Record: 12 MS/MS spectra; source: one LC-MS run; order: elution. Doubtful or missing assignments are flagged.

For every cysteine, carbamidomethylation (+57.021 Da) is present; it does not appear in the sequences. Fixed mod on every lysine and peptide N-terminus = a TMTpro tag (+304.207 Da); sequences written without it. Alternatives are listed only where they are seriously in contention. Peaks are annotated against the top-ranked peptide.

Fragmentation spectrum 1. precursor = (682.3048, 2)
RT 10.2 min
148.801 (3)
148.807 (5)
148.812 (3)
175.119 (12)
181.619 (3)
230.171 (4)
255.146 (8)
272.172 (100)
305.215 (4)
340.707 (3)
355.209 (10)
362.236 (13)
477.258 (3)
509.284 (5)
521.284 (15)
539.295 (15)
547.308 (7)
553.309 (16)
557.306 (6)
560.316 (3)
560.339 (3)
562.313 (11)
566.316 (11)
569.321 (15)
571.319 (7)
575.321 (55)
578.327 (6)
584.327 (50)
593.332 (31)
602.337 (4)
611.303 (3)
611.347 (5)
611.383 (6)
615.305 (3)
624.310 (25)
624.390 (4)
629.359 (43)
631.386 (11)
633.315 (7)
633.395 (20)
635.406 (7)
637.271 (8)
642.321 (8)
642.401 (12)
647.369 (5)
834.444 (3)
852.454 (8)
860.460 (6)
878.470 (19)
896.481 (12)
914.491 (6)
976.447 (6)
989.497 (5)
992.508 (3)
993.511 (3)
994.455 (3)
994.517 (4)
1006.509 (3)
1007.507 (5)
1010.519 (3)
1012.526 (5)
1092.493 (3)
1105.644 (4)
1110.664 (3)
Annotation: 175.119 y1, 255.146 y2-NH3, 272.172 y2, 305.215 intact tag, 355.209 y3-H3PO4, 362.236 b1, 539.295 y5-H3PO4, 560.339 b3, 629.359 b4-H3PO4, 633.315 precursor-H3PO4^2, 637.271 y5, 994.455 b7-H3PO4
Possible identities: {"GPTS[Phospho]PST[Phospho]PR": 0.95}

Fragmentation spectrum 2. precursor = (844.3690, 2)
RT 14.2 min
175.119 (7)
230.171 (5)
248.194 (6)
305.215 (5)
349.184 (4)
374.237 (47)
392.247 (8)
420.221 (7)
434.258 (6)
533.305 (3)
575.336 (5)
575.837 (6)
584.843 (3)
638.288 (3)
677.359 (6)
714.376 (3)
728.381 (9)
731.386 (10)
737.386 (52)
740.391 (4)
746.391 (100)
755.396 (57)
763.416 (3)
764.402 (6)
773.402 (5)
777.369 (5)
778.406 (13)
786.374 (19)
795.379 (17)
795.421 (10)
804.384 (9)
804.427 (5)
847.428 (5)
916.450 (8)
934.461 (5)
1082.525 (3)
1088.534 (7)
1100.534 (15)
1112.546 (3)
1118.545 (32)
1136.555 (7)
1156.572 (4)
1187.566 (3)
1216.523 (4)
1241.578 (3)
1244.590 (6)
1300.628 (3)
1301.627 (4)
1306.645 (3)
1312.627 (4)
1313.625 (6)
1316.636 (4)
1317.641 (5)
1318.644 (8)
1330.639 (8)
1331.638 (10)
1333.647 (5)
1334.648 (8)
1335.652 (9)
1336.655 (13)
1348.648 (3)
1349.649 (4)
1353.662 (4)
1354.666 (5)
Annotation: 175.119 y1, 305.215 intact tag, 349.184 y3, 420.221 y4, 533.305 y5, 638.288 b3-H2O, 677.359 y7, 778.406 y8, 795.379 precursor-H3PO4^2, 847.428 y9-H3PO4, 934.461 y10-H3PO4, 1118.545 y12-H3PO4, 1216.523 y12, 1241.578 b10-H3PO4
Possible identities: {"S[Phospho]PSSS[Phospho]TGSIASSR": 0.80, "S[Phospho]PSS[Phospho]STGSIASSR": 0.10}
These differ only in where the modification sits.

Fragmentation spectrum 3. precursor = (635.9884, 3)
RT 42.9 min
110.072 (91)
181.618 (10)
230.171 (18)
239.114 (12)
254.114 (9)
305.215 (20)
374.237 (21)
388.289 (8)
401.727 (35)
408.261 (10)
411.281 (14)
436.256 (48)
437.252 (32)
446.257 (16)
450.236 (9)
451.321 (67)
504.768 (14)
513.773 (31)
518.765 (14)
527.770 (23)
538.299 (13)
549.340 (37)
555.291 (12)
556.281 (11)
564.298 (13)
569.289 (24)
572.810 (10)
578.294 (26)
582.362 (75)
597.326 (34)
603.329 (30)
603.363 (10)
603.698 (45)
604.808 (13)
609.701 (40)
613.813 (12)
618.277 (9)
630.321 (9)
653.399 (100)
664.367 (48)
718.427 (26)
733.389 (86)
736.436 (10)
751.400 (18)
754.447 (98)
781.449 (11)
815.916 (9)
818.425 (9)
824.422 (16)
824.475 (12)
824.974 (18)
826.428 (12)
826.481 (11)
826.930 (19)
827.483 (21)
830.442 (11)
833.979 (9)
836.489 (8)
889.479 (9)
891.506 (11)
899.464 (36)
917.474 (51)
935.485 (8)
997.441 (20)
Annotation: 110.072 imm H, 239.114 int HT, 305.215 intact tag, 408.261 a1, 436.256 b1, 437.252 y5-H2O^2, 446.257 y5^2, 451.321 y1, 527.770 b7-H3PO4^2, 538.299 y7^2, 549.340 b2, 572.810 y8-H3PO4^2, 578.294 b8-H3PO4^2, 582.362 y2, 603.329 precursor-H3PO4^3, 613.813 b9-H3PO4^2, 618.277 b8-H2O^2, 653.399 y3, 664.367 b3, 733.389 b4-H3PO4, 736.436 y4-H2O, 754.447 y4, 830.442 b5-H3PO4, 891.506 y5, 917.474 b6-H3PO4, 997.441 b6-H2O
Possible identities: {"MLDS[Phospho]PSHTAMK": 0.95}

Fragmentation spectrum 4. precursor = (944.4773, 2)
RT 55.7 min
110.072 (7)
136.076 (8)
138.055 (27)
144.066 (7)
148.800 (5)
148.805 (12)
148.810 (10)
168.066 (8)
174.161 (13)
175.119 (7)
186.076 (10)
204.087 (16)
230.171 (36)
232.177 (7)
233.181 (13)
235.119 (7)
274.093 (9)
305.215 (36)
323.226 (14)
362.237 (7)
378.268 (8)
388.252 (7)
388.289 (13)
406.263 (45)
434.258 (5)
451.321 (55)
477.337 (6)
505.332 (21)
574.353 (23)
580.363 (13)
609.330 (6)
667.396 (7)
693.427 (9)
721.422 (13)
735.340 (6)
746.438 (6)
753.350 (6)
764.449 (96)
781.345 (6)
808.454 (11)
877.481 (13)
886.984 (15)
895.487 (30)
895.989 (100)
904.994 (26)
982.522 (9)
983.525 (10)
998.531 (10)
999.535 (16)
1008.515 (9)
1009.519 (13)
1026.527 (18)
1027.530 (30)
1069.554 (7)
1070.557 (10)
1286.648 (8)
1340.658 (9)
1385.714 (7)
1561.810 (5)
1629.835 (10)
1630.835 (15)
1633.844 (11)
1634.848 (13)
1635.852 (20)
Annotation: 305.215 intact tag, 378.268 a1, 406.263 b1, 451.321 y1, 477.337 a2, 505.332 b2, 574.353 b3-H3PO4, 580.363 y2, 667.396 y3, 721.422 b4-H3PO4, 746.438 y4-H2O, 764.449 y4, 808.454 b5-H3PO4, 877.481 y5-H2O, 895.487 y5, 982.522 y6, 983.525 y6+i, 1026.527 b7-H3PO4, 1069.554 y7
Possible identities: {"TVS[Phospho]FSSMPSEK": 0.99}

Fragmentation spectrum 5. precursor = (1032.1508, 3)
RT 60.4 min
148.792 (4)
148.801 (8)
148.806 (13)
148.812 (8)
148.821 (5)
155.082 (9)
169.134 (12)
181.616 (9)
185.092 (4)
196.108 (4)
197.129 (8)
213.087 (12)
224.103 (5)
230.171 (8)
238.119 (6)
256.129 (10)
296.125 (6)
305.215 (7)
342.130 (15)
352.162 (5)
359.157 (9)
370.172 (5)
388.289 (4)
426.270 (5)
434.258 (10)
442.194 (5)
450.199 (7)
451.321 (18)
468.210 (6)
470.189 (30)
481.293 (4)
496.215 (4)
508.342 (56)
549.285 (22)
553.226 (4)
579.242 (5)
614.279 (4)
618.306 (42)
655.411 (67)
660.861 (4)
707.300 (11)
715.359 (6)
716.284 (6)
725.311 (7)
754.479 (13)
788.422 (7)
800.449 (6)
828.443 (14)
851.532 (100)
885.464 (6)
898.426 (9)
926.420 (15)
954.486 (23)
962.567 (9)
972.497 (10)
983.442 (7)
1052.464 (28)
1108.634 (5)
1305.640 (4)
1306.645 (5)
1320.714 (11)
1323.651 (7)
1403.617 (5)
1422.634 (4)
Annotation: 155.082 int PG, 169.134 int PV-CO, 185.092 int SP, 197.129 int PV, 213.087 int PD, 238.119 int PGT-H2O, 256.129 int PGT, 305.215 intact tag, 342.130 int PDE, 426.270 y5^2, 434.258 b1, 451.321 y1, 468.210 int PGTPD, 470.189 int PDEQ, 508.342 y2, 549.285 b2, 618.306 b3-H3PO4, 655.411 y3, 660.861 y9^2, 715.359 b4-H3PO4, 716.284 b3, 754.479 y4, 788.422 y12^2, 828.443 b5-H3PO4, 851.532 y5, 885.464 b6-H3PO4, 898.426 a5, 926.420 b5, 962.567 y6-NH3, 972.497 b7-H3PO4, 983.442 b6, 1052.464 b7-H2O, 1108.634 y7, 1320.714 y9
Possible identities: {"EDS[Phospho]PLGSPGS[Phospho]QPGTPDEQPVFGK": 0.55, "EDS[Phospho]PLGS[Phospho]PGSQPGTPDEQPVFGK": 0.35, "EDS[Phospho]PLGSPGSQPGT[Phospho]PDEQPVFGK": 0.05}
These differ only in where the modification sits.

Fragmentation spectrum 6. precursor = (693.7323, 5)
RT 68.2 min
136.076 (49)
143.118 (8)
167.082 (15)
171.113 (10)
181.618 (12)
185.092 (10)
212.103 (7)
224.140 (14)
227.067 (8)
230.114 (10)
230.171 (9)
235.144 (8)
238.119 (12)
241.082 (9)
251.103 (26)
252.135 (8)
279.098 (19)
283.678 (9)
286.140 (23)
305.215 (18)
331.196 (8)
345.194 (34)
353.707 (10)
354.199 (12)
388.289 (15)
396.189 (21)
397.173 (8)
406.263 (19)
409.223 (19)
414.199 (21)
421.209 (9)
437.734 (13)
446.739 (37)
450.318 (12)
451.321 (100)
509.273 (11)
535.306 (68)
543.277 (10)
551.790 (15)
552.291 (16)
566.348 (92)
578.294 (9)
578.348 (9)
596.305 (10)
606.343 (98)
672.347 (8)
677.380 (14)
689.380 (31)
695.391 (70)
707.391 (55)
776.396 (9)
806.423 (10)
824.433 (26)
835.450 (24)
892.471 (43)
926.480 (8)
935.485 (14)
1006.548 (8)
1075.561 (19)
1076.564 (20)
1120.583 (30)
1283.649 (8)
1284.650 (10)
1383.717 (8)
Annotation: 136.076 imm Y, 143.118 int GL-CO, 167.082 int PS-H2O, 171.113 int GL, 185.092 int PS, 212.103 int TQ-H2O, 230.114 int TQ, 251.103 int DY-CO, 279.098 int DY, 283.678 y2^2, 286.140 int GLD, 305.215 intact tag, 406.263 b1, 414.199 int QGLD, 451.321 y1, 535.306 b2, 566.348 y2, 578.348 a3, 606.343 b3, 677.380 y3-H2O, 689.380 b4-H2O, 695.391 y3, 707.391 b4, 806.423 y4-H2O, 824.433 y4, 835.450 b5, 892.471 b6, 1006.548 y6-H3PO4, 1120.583 b8, 1283.649 b9, 1284.650 b9+i
Possible identities: {"TEATQGLDYVPSAGTIS[Phospho]PTSS[Phospho]LEEDK": 0.35, "TEATQGLDYVPS[Phospho]AGTIS[Phospho]PTSSLEEDK": 0.10, "TEATQGLDYVPSAGTIS[Phospho]PTS[Phospho]SLEEDK": 0.10, "TEATQGLDYVPSAGTISPTS[Phospho]S[Phospho]LEEDK": 0.10}
These differ only in where the modification sits.

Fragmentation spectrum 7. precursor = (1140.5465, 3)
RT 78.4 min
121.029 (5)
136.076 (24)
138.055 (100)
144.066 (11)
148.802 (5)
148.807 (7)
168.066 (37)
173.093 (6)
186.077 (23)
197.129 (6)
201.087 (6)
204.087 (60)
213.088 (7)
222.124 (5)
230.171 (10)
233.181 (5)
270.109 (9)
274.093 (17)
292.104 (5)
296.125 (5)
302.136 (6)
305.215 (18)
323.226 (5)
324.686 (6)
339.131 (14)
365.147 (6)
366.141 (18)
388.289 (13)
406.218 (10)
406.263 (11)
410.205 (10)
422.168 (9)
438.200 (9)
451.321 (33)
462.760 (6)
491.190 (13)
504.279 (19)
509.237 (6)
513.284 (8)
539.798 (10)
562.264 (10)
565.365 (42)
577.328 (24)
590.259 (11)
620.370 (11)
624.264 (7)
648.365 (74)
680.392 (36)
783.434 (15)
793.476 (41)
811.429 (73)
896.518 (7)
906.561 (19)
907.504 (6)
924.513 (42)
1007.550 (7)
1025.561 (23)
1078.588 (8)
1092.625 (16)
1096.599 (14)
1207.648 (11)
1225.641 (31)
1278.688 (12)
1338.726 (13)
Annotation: 136.076 imm Y, 173.093 int TA, 201.087 int AE, 213.088 int PD, 270.109 int PDG, 302.136 int TAE, 305.215 intact tag, 406.263 b1, 451.321 y1, 565.365 y2, 577.328 b3, 620.370 a4, 648.365 b4, 680.392 y3, 783.434 a5, 793.476 y4, 811.429 b5, 896.518 a6, 906.561 y5, 924.513 b6, 1007.550 b7-H2O, 1025.561 b7, 1078.588 b8-H2O, 1092.625 y7, 1096.599 b8, 1207.648 y8, 1225.641 b9, 1278.688 y9, 1338.726 b10
Possible identities: {"TGNAYLTAELS[Phospho]T[Phospho]PDGSVADGEILDNK": 0.40, "TGNAYLTAELST[Phospho]PDGS[Phospho]VADGEILDNK": 0.40, "TGNAYLTAELS[Phospho]TPDGS[Phospho]VADGEILDNK": 0.20}
These differ only in where the modification sits.

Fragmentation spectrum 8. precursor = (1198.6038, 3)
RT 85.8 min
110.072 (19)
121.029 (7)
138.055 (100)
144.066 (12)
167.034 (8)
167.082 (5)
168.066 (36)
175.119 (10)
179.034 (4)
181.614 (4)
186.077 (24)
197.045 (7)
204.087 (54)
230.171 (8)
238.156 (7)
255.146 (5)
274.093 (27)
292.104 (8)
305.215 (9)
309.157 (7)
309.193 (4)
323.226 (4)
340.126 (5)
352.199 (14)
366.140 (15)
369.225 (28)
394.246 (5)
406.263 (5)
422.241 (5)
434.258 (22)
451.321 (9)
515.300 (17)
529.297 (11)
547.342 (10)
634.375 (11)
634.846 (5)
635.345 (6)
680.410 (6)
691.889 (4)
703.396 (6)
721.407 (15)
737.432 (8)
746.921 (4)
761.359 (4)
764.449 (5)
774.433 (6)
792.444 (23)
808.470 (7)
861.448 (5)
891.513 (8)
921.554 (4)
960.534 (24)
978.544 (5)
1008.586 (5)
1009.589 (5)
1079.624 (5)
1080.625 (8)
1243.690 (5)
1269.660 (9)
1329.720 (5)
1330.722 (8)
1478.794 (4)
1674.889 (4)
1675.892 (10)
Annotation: 110.072 imm H, 175.119 y1, 255.146 y2-NH3, 305.215 intact tag, 309.157 int PPN, 340.126 int HSD, 352.199 y3-NH3, 369.225 y3, 406.263 a1, 422.241 int PPNL, 434.258 b1, 547.342 b2, 634.375 b3, 680.410 y6, 703.396 b4-H2O, 721.407 b4, 737.432 y7, 764.449 a5, 774.433 b5-H2O, 792.444 b5, 808.470 y8, 891.513 b6, 921.554 y9, 960.534 b7-H3PO4, 1008.586 y10, 1009.589 y10+i, 1079.624 y11, 1329.720 y13, 1674.889 y16
Possible identities: {"ELSSAVS[Phospho]PPNLHSDTPTFSYASLAGPTIPPR": 0.70, "ELSSAVSPPNLHSDT[Phospho]PTFSYASLAGPTIPPR": 0.15, "ELSSAVSPPNLHS[Phospho]DTPTFSYASLAGPTIPPR": 0.10}
These differ only in where the modification sits.

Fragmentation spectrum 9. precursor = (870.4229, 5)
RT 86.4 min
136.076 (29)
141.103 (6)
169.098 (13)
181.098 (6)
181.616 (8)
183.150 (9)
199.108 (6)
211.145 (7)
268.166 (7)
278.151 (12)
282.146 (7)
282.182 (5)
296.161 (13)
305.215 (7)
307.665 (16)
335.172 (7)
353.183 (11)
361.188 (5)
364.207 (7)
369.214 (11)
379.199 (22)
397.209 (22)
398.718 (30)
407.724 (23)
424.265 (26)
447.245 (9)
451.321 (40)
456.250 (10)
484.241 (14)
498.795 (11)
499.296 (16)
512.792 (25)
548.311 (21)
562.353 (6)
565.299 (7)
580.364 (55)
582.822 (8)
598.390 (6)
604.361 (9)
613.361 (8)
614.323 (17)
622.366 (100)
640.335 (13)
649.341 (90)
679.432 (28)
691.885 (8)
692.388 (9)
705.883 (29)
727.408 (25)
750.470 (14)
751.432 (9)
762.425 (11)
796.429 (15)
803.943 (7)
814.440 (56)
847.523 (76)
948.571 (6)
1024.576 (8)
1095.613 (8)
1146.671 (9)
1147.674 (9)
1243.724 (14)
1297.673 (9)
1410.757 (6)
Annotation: 136.076 imm Y, 141.103 int PA-CO, 169.098 int PA, 181.098 int PT-H2O, 183.150 int PL-CO, 199.108 int PT, 211.145 int PL, 268.166 int PAV, 278.151 int PPT-H2O, 282.182 int PLA, 296.161 int PPT, 305.215 intact tag, 307.665 b3^2, 364.207 b4^2, 369.214 int SPLA, 397.209 int PPTT, 398.718 b5-H2O^2, 407.724 b5^2, 424.265 y5^2, 447.245 b6-H2O^2, 451.321 y1, 456.250 b6^2, 484.241 int PLASD, 499.296 b2, 512.792 b7^2, 548.311 b8^2, 562.353 y2-H2O, 565.299 int PPTTPA, 580.364 y2, 582.822 b9-H2O^2, 613.361 y9-H2O^2, 614.323 b3, 622.366 y9^2, 640.335 b10-H2O^2, 649.341 b10^2, 679.432 y3, 705.883 b11^2, 727.408 b4, 750.470 y4, 751.432 y11-H2O^2, 762.425 b12^2, 796.429 b5-H2O, 803.943 b13-H3PO4^2, 814.440 b5, 847.523 y5, 948.571 y6, 1024.576 b7, 1095.613 b8, 1146.671 y8, 1147.674 y8+i, 1243.724 y9, 1297.673 b10, 1410.757 b11
Possible identities: {"GHDLSPLASDILT[Phospho]NTSGSM[Oxidation]DEGDDYLPPTTPAVEK": 0.50, "GHDLSPLASDILTNTS[Phospho]GSM[Oxidation]DEGDDYLPPTTPAVEK": 0.20, "GHDLSPLASDILTNTSGS[Phospho]M[Oxidation]DEGDDYLPPTTPAVEK": 0.15, "GHDLSPLASDILTNT[Phospho]SGSM[Oxidation]DEGDDYLPPTTPAVEK": 0.05}
These differ only in where the modification sits.

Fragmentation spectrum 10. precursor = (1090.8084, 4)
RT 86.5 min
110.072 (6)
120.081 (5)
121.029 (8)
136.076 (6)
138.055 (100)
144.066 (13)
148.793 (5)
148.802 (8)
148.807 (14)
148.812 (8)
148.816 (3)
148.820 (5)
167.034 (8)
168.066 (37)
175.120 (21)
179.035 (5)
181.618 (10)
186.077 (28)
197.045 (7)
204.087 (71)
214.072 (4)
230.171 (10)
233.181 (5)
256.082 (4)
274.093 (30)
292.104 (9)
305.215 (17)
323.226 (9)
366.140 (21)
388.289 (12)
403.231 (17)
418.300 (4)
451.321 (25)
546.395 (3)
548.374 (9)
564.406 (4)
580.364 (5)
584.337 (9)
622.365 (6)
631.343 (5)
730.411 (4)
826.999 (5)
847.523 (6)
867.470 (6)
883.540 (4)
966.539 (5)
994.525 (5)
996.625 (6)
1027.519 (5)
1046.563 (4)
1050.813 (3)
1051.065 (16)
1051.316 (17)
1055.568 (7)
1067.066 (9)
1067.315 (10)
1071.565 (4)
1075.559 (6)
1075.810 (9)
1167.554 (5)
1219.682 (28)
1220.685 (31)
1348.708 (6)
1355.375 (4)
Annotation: 110.072 imm H, 136.076 imm Y, 175.120 y1, 305.215 intact tag, 403.231 y3, 631.343 y5, 730.411 y6, 867.470 y7, 966.539 y8, 1219.682 y11, 1220.685 y11+i
Possible identities: {"GSY[Phospho]M[Oxidation]EVEDNRSQVETEDLILKPGVVHVIDIDR": 0.60, "GS[Phospho]YM[Oxidation]EVEDNRSQVETEDLILKPGVVHVIDIDR": 0.20, "GSYM[Oxidation]EVEDNRS[Phospho]QVETEDLILKPGVVHVIDIDR": 0.05}
These differ only in where the modification sits.

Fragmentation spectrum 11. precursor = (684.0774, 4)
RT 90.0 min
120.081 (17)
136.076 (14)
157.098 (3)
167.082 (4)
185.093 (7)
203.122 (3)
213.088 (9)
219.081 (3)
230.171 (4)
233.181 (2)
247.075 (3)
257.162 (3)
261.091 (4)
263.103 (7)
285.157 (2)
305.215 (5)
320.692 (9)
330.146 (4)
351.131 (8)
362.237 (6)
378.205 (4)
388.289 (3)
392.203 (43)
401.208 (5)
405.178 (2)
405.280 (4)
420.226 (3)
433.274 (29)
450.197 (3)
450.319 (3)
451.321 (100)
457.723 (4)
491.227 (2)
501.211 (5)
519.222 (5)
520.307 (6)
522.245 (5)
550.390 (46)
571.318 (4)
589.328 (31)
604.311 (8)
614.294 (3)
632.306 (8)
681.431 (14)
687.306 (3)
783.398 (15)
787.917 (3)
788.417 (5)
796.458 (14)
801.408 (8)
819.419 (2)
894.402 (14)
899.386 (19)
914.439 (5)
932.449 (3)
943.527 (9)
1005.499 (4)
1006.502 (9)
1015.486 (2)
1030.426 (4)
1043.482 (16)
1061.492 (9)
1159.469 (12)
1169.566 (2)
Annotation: 120.081 imm F, 136.076 imm Y, 157.098 int PS-CO, 167.082 int PS-H2O, 185.093 int PS, 213.088 int PD, 219.081 int DM-CO, 247.075 int DM, 261.091 int ME, 263.103 int FD, 285.157 int GGGL, 305.215 intact tag, 362.237 b1, 405.178 int PSYG, 405.280 a2, 433.274 b2, 451.321 y1, 519.222 int PSYGGG, 520.307 b3, 550.390 y2, 589.328 b4-H3PO4, 681.431 y3, 687.306 b4, 787.917 y12^2, 788.417 y12^2+i, 796.458 y4, 801.408 b6-H3PO4, 899.386 b6, 932.449 b7-H3PO4, 943.527 y5, 1015.486 y16-NH3^2, 1030.426 b7, 1061.492 b8-H3PO4, 1159.469 b8
Possible identities: {"GASS[Phospho]PDMEPSYGGGLFDMVK": 0.98}

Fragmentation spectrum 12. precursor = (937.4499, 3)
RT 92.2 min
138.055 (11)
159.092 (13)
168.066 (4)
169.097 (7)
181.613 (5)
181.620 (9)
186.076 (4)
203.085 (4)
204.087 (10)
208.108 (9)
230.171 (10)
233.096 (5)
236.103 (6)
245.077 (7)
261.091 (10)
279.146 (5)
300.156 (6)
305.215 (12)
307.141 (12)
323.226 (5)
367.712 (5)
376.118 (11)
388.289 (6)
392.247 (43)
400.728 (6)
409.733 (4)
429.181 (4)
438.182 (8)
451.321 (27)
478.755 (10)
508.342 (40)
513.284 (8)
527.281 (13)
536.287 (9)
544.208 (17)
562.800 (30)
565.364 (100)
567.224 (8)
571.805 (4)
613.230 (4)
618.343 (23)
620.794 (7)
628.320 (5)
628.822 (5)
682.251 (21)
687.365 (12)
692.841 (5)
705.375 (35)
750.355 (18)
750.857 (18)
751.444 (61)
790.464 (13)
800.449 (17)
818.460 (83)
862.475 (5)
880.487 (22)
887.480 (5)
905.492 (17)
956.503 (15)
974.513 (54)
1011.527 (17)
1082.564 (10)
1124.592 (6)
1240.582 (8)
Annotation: 159.092 imm W, 169.097 int PA, 203.085 int AM, 233.096 int ME-CO, 245.077 int ED, 261.091 int ME, 300.156 int DLA, 305.215 intact tag, 367.712 y4-NH3^2, 376.118 int MED, 392.247 b1, 429.181 int PAME, 451.321 y1, 508.342 y2, 544.208 int PAMED, 565.364 y3, 618.343 b3, 687.365 b4-H2O, 705.375 b4, 751.444 y4, 790.464 a5, 800.449 b5-H2O, 818.460 b5, 862.475 y5-H2O, 880.487 y5, 887.480 b6-H2O, 905.492 b6, 974.513 b7-H3PO4, 1011.527 y6, 1082.564 y7, 1240.582 b9
Possible identities: {"SPESLSS[Phospho]PAMEDLAMEWGGK": 0.98}

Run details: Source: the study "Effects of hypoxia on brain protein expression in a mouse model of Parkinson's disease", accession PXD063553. The sample comes from Mus musculus. Conditions of this sample: strain: C57BL/6J; material: substantia nigra; extract: phosphopeptide enrichment (Fe-NTA); method: TMTpro multiplex, Orbitrap LC-MS/MS; mixed conditions: alpha-synuclein monomer or preformed fibril injection, normoxia (21% oxygen) or hypoxia (11% oxygen). Proteolysis: trypsin. Fragmentation was done with HCD.